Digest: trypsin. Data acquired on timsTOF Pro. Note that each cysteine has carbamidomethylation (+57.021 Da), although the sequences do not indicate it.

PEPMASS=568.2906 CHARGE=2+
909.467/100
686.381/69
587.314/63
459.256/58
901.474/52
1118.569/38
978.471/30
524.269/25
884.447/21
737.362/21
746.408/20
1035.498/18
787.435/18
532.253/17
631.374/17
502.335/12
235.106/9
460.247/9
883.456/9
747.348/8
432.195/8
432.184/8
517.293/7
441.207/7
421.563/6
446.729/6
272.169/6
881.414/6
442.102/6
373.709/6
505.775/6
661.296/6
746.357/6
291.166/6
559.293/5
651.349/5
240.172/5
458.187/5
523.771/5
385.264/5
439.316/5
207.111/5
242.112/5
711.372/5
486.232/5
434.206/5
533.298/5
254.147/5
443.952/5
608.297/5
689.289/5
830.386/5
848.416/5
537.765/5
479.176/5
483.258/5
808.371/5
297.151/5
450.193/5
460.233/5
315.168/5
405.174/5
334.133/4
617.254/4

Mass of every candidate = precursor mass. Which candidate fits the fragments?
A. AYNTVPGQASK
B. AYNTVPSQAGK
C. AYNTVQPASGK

Answer: C
b and y ions matched to peaks: 6 for A, 6 for B and 8 for C.

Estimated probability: 99%
What each peak is: 686.381 = y7; 587.314 = y6; 459.256 = y5; 901.474 = y9; 884.447 = y9-NH3; 787.435 = y8; 235.106 = b2; 883.456 = y9-H2O; 432.184 = b4-H2O; 291.166 = y3; 523.771 = y10-H2O++; 207.111 = a2; 450.193 = b4; 315.168 = internal NTV